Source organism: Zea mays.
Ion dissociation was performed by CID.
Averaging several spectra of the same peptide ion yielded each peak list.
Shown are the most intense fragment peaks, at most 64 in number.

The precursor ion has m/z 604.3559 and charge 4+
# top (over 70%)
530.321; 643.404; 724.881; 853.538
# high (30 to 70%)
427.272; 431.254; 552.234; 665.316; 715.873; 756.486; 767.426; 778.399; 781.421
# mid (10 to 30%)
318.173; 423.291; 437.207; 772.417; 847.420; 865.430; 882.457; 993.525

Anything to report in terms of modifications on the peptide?
None to report.

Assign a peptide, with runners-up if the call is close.
GELHDLLSKPSLTGIPLLVIGNK, probability 99%

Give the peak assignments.
318.173,y3 +GNK
431.254,y4 +I
530.321,y5 +V
643.404,y6 +L
756.486,y7 +L
853.538,y8 +P
427.272,y8^2
437.207,b4
552.234,b5 +D
665.316,b6 +L
778.399,b7 +L
865.430,b8 +S
993.525,b9 +K
724.881,b14^2
781.421,b15^2 +I
847.420,b8-H2O
715.873,b14-H2O^2
772.417,b15-H2O^2
423.291,internal PLLV